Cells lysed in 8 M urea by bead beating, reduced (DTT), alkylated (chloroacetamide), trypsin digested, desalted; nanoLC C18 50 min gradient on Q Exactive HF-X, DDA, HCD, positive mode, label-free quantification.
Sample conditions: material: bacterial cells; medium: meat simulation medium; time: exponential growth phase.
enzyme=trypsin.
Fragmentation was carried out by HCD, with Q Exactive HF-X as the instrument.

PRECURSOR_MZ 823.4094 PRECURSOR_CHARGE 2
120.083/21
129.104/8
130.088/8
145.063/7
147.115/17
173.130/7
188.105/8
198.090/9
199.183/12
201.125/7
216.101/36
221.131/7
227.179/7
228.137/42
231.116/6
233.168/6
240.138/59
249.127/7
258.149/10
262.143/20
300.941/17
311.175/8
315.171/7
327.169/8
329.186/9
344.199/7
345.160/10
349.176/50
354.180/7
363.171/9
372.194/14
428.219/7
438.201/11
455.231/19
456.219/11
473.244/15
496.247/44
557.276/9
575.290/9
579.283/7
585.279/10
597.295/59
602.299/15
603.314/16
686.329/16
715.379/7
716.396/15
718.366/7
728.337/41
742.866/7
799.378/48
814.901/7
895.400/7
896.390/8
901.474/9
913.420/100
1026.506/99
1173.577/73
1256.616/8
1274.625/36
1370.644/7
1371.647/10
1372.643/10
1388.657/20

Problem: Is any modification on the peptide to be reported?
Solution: No modification to report.

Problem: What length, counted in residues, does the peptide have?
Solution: Residues: 15.

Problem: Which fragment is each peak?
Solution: 120.083 (imm F) | 129.104 (y(1)-H2O) | 130.088 (y(1)-NH3) | 145.063 (b(2)) | 147.115 (y(1)) | 173.130 (internal-SL-CO) | 188.105 (internal-NT-CO) | 198.090 (internal-NT-H2O) | 201.125 (internal-SL) | 216.101 (internal-NT) | 221.131 (internal-TF-CO) | 228.137 (internal-LN) | 231.116 (internal-TF-H2O) | 240.138 (b(3)-H2O) | 249.127 (internal-TF) | 258.149 (b(3)) | 262.143 (y(2)) | 311.175 (internal-LNT-H2O) | 315.171 (internal-SLN) | 329.186 (internal-LNT) | 344.199 (a(4)) | 345.160 (internal-NTF-H2O) | 349.176 (y(3)) | 354.180 (b(4)-H2O) | 363.171 (internal-NTF) | 372.194 (b(4)) | 455.231 (b(5)-H2O) | 456.219 (b(5)-NH3) | 473.244 (b(5)) | 496.247 (y(4)) | 579.283 (y(5)-H2O) | 597.295 (y(5)) | 602.299 (b(6)-H2O) | 686.329 (y(12)-NH3^2) | 728.337 (y(6)) | 742.866 (y(13)-NH3^2) | 799.378 (y(7)) | 814.901 (precursor-NH3^2) | 896.390 (y(8)-NH3) | 913.420 (y(8)) | 1026.506 (y(9)) | 1173.577 (y(10)) | 1256.616 (y(11)-H2O) | 1274.625 (y(11)) | 1371.647 (y(12)-NH3) | 1372.643 (y(12)-NH3 iso1)

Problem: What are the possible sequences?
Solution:
#1 GSLNTFLNAMTFSDK (very high, 99%)

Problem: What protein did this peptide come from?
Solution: Peptidase M16 (CNY62_03405, A0A1D2KBB4, Brochothrix thermosphacta), residues 93 to 107; the same sequence is also encoded elsewhere (other genes: 1).

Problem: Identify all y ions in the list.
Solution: y1, y2, y3, y4, y5, y6, y7, y8, y9, y10 and y11.

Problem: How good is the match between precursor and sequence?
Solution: Theoretical m/z = 823.3982, thus error = +13.7 ppm.